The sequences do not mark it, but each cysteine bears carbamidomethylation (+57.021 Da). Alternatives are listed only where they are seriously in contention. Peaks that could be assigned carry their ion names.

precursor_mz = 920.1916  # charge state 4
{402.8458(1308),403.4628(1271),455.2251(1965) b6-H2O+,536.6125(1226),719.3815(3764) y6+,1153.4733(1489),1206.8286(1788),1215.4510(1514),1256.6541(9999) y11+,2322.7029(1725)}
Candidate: AGATATMPVMDAFWGDRMGQLVDPFGHVWSVATR (0.60) or something else (0.40)
Measured neutral mass: 3676.737 Da

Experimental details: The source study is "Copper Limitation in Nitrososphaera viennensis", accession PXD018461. The sample under study is from Nitrososphaera viennensis EN76. Sample details: strain: EN76; material: cells; treatment: copper limitation (TETA chelator); time: 13 days; extract: TRIzol protein extract. The digestion used trypsin. Spectra were acquired on Q Exactive Plus. Multiply charged fragments may be listed at their singly charged m/z, since the data were charge-deconvoluted.